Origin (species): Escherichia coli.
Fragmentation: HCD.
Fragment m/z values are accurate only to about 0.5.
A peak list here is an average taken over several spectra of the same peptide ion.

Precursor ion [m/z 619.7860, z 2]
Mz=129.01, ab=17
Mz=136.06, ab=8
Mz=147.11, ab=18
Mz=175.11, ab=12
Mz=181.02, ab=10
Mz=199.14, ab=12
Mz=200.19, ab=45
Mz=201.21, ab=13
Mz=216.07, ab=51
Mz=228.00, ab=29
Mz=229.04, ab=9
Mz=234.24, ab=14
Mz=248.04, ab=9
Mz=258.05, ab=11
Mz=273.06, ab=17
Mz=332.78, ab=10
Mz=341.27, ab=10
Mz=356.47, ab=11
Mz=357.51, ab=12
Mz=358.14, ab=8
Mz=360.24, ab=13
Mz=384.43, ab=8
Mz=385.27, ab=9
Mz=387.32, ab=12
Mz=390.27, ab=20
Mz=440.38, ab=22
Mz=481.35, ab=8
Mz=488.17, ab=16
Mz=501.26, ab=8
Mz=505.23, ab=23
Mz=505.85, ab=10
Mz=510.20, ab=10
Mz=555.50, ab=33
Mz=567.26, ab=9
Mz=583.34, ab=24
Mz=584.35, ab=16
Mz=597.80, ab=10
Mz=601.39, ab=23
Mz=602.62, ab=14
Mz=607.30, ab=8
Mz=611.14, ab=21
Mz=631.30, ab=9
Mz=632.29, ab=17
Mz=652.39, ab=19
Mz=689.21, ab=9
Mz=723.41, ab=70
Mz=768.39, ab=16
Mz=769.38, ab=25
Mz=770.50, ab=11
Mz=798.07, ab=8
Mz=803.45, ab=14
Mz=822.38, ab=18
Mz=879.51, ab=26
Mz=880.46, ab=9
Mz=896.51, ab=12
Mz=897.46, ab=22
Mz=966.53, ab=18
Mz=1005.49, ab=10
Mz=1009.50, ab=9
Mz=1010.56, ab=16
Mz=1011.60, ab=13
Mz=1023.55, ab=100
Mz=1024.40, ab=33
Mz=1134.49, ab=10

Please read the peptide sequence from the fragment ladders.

A precursor at m/z 619.7860 with charge 2+ means a neutral mass of 1237.557 Da.

y ladder from the C-terminus, baseline water + proton = 19.018:
y1 147.11: +128.09 = K/Q
y3 390.27: +243.16 = a gap, perhaps D + K/Q, or E + N, or G + W, or R + S
y4 505.23: +114.96 = D
y5 652.39: +147.16 = F
y6 723.41: +71.02 = A
y7 822.38: +98.97 = V
y8 879.51: +57.13 = G
y9 966.53: +87.02 = S
y10 1023.55: +57.02 = G
Last y -> MH+ (whole peptide): 215.01 = a gap, perhaps K/Q + S, or N + T

b ladder as read from the N-terminus, with a proton (1.007) as the base:
b2 216.07: +215.06 = a gap, perhaps K/Q + S, or N + T
b3 273.06: +56.99 = G
b4 360.24: +87.18 = S

Sequence with mass gaps: [215.06 Da]GSGVAFD[243.16 Da](K/Q).

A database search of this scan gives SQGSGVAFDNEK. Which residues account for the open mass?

215.06 Da is SQ, whose residues add up to 215.091.
243.16 Da is NE, whose residues add up to 243.086.
Its calculated mass is 1237.557 Da, and the precursor gives 1237.557.

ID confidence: 99%
Fragment annotation:
y1	147.11
b2-17	199.14
b2	216.07
b3	273.06
b4	360.24
y3	390.27
y8^2+	440.38
y4	505.23
precursor-18^2+	611.14
y5	652.39
y6	723.41
y7	822.38
y8	879.51
y8 M+1	880.46
y9	966.53
y10-18	1005.49
y10	1023.55
y10 M+1	1024.40